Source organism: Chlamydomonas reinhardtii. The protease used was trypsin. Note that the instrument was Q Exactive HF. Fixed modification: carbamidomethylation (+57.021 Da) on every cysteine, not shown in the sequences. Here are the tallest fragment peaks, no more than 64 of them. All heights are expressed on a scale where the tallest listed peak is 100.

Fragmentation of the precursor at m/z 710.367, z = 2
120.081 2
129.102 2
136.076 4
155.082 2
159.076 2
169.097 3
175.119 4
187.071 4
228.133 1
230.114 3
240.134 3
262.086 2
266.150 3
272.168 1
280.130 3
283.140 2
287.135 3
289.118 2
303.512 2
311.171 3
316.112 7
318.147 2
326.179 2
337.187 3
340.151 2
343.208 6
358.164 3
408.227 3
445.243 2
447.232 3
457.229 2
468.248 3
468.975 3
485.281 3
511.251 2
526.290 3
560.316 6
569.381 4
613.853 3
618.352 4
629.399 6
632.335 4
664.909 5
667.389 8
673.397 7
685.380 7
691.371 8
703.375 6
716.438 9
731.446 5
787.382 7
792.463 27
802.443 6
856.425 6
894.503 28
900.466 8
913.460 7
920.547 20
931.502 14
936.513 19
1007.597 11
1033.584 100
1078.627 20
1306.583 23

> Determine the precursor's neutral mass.
From (m/z − 1.00728) × 2 we get 1418.719 Da.

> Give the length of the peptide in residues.
Its length is 13 residues.

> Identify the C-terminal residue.
That is arginine (R).

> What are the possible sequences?
1. DAEAPGYFIIPAR | almost certain, 99%

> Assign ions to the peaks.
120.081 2 imm. F
129.102 2 n/a
136.076 4 imm. Y
155.082 2 n/a
159.076 2 a_2
169.097 3 n/a
175.119 4 y_1
187.071 4 b_2
228.133 1 n/a
230.114 3 n/a
240.134 3 n/a
262.086 2 n/a
266.150 3 n/a
272.168 1 n/a
280.130 3 n/a
283.140 2 n/a
287.135 3 n/a
289.118 2 n/a
303.512 2 n/a
311.171 3 n/a
316.112 7 b_3
318.147 2 n/a
326.179 2 y_3-NH3
337.187 3 n/a
340.151 2 n/a
343.208 6 y_3
358.164 3 n/a
408.227 3 n/a
445.243 2 n/a
447.232 3 n/a
457.229 2 n/a
468.248 3 n/a
468.975 3 n/a
485.281 3 n/a
511.251 2 n/a
526.290 3 n/a
560.316 6 n/a
569.381 4 y_5
613.853 3 n/a
618.352 4 n/a
629.399 6 n/a
632.335 4 n/a
664.909 5 n/a
667.389 8 n/a
673.397 7 n/a
685.380 7 n/a
691.371 8 n/a
703.375 6 n/a
716.438 9 y_6
731.446 5 n/a
787.382 7 n/a
792.463 27 n/a
802.443 6 n/a
856.425 6 n/a
894.503 28 n/a
900.466 8 n/a
913.460 7 n/a
920.547 20 n/a
931.502 14 n/a
936.513 19 y_8
1007.597 11 n/a
1033.584 100 y_9
1078.627 20 n/a
1306.583 23 n/a
Probably mixed in: LDEMEELLTGNR [z=2] - y_4 447.232, y_5 560.316, y_6 673.397, y_7 802.443